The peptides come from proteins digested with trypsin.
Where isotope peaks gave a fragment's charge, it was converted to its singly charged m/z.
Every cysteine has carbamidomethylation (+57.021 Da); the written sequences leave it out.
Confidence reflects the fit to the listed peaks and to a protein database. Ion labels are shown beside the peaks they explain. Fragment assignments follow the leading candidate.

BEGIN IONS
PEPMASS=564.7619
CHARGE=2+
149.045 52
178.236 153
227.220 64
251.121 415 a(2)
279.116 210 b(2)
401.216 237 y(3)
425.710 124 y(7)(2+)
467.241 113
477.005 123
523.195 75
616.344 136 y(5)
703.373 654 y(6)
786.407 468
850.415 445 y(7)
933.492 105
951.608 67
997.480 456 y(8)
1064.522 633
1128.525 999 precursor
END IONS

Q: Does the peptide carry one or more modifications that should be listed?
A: Yes, it is modified: oxidation on M3.

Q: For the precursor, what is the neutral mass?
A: Take the m/z, subtract 1.00728, multiply what remains by 2, and you get 1127.509 Da.

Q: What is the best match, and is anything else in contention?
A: MFM[Oxidation]SSKPER (very strong)

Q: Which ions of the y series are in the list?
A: y3, y5, y6, y7 and y8.